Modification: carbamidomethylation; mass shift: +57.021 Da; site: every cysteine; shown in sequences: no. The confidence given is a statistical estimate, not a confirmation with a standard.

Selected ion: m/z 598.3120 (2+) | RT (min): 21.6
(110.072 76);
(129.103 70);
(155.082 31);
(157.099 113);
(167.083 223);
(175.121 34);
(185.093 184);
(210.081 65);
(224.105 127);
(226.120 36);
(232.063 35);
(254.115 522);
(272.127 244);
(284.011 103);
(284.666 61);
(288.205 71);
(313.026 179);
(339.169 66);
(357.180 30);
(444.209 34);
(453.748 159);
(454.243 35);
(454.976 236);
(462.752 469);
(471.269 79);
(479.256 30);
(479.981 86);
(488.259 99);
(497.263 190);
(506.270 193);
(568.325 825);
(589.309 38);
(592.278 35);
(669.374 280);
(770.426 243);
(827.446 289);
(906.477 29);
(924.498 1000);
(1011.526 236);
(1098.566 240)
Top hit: PSSPGTTPPQAR
Probability correct: 99%
Other candidates: none close
PTMs: none
Error: +8.5 ppm
Matched intensity: 80%
From protein: Chromatin assembly factor 1 subunit B (CHAF1B, Q13112)
Order not fixed by the main ion series: P9-A11
What each peak is: {"175.12": "y1+ +R", "471.27": "y4+ +PQA", "568.33": "y5+ +P", "669.37": "y6+ +T", "770.43": "y7+ +T", "827.45": "y8+ +G", "924.50": "y9+ +P", "462.75": "y9++", "1011.53": "y10+ +S", "506.27": "y10++", "1098.57": "y11+ +S", "185.09": "b2+ +PS", "272.13": "b3+ +S", "454.24": "y4-NH3+", "453.75": "y9-H2O++", "497.26": "y10-H2O++", "167.08": "b2-H2O+", "254.12": "b3-H2O+", "157.10": "a2+", "589.31": "prec-H2O++", "155.08": "int. PG", "226.12": "int. PQ", "357.18": "int. PGTT"}

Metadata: Taxon: Homo sapiens. Fragmentation method: HCD.